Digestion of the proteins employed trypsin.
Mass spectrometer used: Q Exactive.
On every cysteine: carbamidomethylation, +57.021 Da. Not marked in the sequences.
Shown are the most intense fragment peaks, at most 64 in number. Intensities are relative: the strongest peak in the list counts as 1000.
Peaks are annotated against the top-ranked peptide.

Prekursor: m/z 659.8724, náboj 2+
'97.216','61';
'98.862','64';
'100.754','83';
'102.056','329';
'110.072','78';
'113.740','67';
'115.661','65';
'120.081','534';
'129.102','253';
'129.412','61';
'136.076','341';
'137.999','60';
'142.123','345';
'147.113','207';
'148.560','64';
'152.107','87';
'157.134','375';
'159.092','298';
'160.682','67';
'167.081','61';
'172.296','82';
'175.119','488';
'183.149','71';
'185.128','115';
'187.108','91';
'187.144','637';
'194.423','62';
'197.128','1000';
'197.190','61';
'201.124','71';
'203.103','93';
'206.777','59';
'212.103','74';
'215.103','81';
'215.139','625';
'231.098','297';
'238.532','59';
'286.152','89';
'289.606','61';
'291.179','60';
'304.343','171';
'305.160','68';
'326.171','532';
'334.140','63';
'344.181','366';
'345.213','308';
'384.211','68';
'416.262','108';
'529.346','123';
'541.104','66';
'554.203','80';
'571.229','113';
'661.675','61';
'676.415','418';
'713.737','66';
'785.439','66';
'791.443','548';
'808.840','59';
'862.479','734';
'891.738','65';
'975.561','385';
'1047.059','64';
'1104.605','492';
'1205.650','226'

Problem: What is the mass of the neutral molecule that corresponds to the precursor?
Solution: The m/z less the proton mass (1.00728), all multiplied by 2, is 1317.730 Da.

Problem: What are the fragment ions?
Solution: y1 +R = 175.119 | y3 +LQ = 416.262 | y4 +L = 529.346 | y5 +F = 676.415 | y6 +D = 791.443 | y7 +A = 862.479 | y8 +L = 975.561 | y9 +E = 1104.605 | y10 +T = 1205.650 | b2 +LT = 215.139 | b3 +E = 344.181 | y2-NH3 = 286.152 | b2-H2O = 197.128 | b3-H2O = 326.171 | a2 = 187.144 | LA-CO internal = 157.134 | LA internal = 185.128 | TE-CO internal = 203.103 | TE internal = 231.098 | ADF internal = 334.140 | imm(E) = 102.056 | imm(F) = 120.081

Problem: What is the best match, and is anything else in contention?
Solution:
  LTELADFLLQR (prob. 99%)

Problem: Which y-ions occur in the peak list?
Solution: y1, y3, y4, y5, y6, y7, y8, y9 and y10.

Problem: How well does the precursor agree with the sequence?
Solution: The error is +0.8 ppm relative to the theoretical m/z of 659.8719.